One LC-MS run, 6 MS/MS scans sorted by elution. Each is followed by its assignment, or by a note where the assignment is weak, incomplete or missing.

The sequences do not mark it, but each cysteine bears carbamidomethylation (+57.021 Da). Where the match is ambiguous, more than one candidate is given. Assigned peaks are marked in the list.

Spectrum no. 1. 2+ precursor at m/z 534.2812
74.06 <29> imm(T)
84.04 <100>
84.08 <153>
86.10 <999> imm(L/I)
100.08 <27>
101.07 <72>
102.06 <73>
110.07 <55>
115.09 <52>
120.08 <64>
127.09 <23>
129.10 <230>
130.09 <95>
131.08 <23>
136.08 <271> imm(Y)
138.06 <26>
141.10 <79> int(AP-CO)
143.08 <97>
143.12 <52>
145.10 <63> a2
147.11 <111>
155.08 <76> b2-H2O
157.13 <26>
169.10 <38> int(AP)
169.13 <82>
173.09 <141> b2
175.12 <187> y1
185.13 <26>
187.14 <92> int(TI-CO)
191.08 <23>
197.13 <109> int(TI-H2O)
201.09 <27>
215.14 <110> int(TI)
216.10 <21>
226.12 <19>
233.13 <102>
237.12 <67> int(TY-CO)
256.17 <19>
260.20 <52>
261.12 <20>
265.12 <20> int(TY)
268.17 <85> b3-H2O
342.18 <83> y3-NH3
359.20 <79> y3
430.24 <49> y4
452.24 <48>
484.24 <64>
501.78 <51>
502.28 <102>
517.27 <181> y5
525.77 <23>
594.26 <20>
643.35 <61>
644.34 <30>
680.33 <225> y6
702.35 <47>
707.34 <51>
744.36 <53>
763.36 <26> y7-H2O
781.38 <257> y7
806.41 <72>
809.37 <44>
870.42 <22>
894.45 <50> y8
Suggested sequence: ATITYSAPSR at M+1 0.99
Formula: C46H75N13O16; From protein: Band 7 domain-containing protein (PANT1444_LOCUS13006, A0A7S0HPH7); Position in protein: 93-102; Observed mass: 1066.548 Da (M+1 peak); Stretches of unproven order: A1-T2, P8-S9

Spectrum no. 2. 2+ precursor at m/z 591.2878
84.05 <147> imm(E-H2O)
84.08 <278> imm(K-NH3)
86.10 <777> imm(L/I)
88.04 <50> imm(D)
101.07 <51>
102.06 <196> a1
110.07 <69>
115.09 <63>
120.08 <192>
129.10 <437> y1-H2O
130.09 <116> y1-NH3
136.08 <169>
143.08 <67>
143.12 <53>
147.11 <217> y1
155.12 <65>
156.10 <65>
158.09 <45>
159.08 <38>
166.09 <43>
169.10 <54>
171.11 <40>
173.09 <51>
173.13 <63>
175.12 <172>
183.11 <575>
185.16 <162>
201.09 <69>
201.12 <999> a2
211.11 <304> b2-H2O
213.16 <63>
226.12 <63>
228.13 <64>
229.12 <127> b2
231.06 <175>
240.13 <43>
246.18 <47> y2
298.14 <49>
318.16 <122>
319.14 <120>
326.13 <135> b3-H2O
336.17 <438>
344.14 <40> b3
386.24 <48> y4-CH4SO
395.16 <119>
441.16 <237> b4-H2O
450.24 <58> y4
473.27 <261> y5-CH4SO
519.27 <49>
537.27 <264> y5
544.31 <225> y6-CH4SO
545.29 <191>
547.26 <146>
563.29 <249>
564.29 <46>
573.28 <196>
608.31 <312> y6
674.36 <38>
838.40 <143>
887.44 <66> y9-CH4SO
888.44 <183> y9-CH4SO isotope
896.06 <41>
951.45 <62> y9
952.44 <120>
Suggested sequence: EVDDLASGM[Oxidation]VK at M+2 0.99
Formula: C48H82N12O20S; From protein: AMP-dependent synthetase/ligase domain-containing protein (PANT1444_LOCUS4087, A0A7S0E8W3); Position in protein: 101-111; Observed mass: 1180.561 Da (M+2 peak); Stretches of unproven order: E1-V2, D4-L5, G8-M9

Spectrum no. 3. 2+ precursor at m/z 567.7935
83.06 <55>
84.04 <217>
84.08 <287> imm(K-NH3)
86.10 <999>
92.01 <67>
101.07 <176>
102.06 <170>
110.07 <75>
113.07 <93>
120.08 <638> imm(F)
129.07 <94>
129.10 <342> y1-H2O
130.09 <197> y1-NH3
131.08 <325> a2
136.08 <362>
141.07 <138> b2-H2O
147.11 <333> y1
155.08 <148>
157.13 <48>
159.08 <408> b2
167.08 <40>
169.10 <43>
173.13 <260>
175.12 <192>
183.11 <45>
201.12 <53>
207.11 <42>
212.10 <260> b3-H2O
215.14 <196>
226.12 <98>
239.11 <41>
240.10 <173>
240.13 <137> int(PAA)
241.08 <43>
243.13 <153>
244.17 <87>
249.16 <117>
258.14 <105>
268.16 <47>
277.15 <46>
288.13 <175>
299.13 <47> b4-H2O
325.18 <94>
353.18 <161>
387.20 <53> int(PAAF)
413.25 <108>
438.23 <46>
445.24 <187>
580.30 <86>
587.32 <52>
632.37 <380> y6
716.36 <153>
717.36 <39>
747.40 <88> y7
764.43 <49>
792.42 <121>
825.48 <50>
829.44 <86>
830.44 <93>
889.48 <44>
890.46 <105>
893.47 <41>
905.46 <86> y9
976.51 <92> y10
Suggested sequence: ASASADPAAFVK 0.90
Formula: C50H79N13O17; Error: +0.7 ppm; From protein: Glutaredoxin domain-containing protein (PANT1444_LOCUS20088, A0A7S0I3C5); Position in protein: 52-63; Observed mass: 1133.572 Da; Stretches of unproven order: A1-S2, S4-A5, P7-V11

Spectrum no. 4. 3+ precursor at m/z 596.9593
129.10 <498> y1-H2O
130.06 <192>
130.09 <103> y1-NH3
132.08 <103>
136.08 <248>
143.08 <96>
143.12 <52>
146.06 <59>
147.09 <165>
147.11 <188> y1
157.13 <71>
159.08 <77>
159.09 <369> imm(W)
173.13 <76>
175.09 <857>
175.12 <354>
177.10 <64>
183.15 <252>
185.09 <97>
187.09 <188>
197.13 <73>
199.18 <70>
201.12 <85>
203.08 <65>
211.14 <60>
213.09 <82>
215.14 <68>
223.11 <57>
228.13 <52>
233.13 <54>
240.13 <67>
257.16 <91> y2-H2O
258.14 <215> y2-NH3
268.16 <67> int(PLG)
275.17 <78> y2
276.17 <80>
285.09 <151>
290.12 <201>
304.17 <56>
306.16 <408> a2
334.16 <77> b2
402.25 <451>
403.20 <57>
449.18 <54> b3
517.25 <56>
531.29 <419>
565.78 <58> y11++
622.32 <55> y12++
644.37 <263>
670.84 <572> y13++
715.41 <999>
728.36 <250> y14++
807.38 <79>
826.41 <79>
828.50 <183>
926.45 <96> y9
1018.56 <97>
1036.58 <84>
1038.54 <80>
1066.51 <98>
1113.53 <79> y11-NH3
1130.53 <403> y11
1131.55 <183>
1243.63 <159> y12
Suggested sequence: FWDPLGFTGALSAEQK + a sodium ion in place of a proton (+21.982 Da) (site open) 0.40
Observed mass: 1787.856 Da

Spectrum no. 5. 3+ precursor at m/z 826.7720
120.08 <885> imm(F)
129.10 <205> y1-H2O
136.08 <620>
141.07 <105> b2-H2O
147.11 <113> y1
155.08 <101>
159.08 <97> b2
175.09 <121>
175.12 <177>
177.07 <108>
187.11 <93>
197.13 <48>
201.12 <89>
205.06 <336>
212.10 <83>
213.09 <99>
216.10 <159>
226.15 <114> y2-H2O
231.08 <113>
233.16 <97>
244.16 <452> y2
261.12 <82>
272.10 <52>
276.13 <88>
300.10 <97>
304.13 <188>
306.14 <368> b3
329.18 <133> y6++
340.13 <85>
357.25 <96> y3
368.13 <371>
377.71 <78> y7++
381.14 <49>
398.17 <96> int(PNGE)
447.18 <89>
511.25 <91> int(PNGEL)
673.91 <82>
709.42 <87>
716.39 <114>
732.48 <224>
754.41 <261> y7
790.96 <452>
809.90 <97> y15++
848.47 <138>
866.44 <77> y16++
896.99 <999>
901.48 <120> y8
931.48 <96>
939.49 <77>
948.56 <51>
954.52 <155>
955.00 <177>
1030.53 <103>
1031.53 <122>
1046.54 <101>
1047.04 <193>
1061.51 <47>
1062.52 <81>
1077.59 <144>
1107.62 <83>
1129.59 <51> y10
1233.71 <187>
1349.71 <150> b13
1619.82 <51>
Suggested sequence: TGFISQIIGPVVDVEFPNGELPK with a sodium ion in place of a proton (+21.982 Da) (unlocalised) 0.90
From protein: ATP synthase subunit beta (atpB, G9FI98); Position in protein: 8-30; Observed mass: 2477.294 Da

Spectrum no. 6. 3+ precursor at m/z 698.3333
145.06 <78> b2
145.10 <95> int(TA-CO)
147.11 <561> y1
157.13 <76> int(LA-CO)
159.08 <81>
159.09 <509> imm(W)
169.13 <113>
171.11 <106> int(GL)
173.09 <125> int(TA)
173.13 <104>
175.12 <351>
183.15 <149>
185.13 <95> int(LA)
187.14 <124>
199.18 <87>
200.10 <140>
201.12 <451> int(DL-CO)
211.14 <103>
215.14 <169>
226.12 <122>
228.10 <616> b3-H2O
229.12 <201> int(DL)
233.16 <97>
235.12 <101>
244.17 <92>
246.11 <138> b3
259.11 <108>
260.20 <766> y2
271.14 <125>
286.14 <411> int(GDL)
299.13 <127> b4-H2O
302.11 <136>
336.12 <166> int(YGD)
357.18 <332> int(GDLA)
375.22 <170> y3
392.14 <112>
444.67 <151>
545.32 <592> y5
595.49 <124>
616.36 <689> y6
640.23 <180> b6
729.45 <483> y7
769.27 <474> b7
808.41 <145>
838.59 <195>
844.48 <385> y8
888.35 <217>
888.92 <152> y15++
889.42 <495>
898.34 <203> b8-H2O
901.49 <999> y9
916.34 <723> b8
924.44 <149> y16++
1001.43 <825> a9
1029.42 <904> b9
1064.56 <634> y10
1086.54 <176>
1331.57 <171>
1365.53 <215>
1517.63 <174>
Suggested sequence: SGTAWDEFIYGDLAGLDLK, carrying a sodium ion in place of a proton (+21.982 Da) at an undetermined site 0.90
From protein: Flavodoxin-like domain-containing protein (PANT1444_LOCUS19329, A0A6T7TZC0); Position in protein: 95-113; Observed mass: 2091.978 Da

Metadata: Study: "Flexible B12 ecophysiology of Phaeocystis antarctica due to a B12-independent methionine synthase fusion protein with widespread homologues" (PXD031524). Biological source: Phaeocystis antarctica. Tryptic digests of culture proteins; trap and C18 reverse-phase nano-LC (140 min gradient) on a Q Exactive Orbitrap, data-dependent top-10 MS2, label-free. Peptides were generated by digestion with trypsin. MS used: Q Exactive.